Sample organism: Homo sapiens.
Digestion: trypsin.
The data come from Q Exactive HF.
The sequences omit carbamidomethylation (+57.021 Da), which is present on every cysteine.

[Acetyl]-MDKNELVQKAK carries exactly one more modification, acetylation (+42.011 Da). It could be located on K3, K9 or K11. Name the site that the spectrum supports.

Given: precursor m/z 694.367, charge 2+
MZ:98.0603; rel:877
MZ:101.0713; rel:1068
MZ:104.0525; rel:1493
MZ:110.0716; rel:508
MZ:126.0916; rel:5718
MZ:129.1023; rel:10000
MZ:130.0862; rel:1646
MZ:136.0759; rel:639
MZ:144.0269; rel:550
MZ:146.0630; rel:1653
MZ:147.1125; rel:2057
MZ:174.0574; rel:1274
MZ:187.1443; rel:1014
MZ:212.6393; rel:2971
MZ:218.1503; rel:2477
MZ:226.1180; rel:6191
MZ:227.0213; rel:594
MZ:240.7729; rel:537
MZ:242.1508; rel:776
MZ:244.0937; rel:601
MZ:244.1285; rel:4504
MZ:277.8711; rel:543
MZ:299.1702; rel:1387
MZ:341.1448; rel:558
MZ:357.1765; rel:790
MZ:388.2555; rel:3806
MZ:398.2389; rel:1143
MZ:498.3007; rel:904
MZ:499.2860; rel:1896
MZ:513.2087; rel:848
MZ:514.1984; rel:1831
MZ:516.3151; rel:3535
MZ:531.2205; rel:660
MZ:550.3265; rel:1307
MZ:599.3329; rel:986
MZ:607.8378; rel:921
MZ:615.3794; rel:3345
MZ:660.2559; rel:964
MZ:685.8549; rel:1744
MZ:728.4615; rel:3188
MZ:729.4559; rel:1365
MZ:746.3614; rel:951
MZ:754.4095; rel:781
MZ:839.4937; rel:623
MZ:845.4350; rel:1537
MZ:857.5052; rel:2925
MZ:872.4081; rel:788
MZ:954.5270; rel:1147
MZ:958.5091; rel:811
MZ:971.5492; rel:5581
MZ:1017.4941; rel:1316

Agreement with y1 at 147.1125 and y2 at 218.1503 is found for K9 but not for K11. Checked against y3 at 388.2555, y4 at 516.3151 and y8 at 971.5492: K9 fits, no fit for K3. Modified at K9: [Acetyl]-MDKNELVQK[Acetyl]AK.

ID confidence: near certain
Fragment matches:
101.0713 → immonium Q
104.0525 → immonium M
126.0916 → immonium K(ac)-NH3
129.1023 → y1-H2O
130.0862 → y1-NH3
146.0630 → a1
147.1125 → y1
174.0574 → b1
218.1503 → y2
242.1508 → internal K[Acetyl]A
244.0937 → internal NE
244.1285 → internal DK
299.1702 → internal QK[Acetyl]
357.1765 → internal NEL
388.2555 → y3
398.2389 → internal VQK[Acetyl]
498.3007 → y4-H2O
499.2860 → y4-NH3
513.2087 → b4-H2O
514.1984 → b4-NH3
516.3151 → y4
531.2205 → b4
550.3265 → y9 2+
599.3329 → y10-NH3 2+
607.8378 → y10 2+
615.3794 → y5
660.2559 → b5
685.8549 → prec-NH3 2+
728.4615 → y6
839.4937 → y7-H2O
857.5052 → y7
872.4081 → b7
954.5270 → y8-NH3
971.5492 → y8